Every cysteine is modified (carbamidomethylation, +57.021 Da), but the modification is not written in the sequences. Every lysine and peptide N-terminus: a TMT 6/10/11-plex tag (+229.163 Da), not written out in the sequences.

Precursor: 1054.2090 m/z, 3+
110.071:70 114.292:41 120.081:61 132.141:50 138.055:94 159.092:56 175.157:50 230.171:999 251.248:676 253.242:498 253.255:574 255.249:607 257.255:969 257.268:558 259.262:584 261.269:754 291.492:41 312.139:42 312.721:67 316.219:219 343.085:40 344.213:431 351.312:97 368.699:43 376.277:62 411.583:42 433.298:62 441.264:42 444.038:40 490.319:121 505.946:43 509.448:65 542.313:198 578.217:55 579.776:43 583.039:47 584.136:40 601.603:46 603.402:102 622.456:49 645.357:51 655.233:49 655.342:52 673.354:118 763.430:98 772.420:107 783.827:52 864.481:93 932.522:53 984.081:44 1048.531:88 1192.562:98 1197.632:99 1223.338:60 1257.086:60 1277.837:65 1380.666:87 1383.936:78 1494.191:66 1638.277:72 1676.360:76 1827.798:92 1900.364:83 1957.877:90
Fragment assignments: 376.277: y1 +K | 433.298: y2 +G | 490.319: y3 +G | 603.402: y4 +L | 763.430: y5 +C | 864.481: y6 +T | 1197.632: y8 +FW | 344.213: b1 +N | 441.264: b2 +P | 542.313: b3 +T | 673.354: b4 +M | 772.420: b5 +V | 1048.531: b7 +FE | 655.342: b4-H2O | 316.219: a1 | 645.357: a4 | 120.081: immonium F | 159.092: immonium W | 230.171: cleaved tag
Sequence: NPTMVFEGQEKEDFWTCLGGK (99%)
Backbone bonds with an ion: 13 of 20
Observed mass: 3159.605 Da
Residues the ladder does not order: F6-E7, G8-D13, F14-W15

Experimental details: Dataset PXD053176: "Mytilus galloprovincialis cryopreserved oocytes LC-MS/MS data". The sample comes from Mytilus galloprovincialis. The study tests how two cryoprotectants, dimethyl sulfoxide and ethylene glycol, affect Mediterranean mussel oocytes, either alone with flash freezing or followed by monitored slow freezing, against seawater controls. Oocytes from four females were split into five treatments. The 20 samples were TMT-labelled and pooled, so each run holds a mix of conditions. Conditions of this sample: material: oocytes; multiplexed conditions: seawater control, DMSO 1.5 M, ethylene glycol 1.5 M, each cryoprotectant with flash freezing or monitored slow freezing; fraction: 6. The peptides result from digestion with trypsin. MS/MS acquired on LTQ Orbitrap Elite.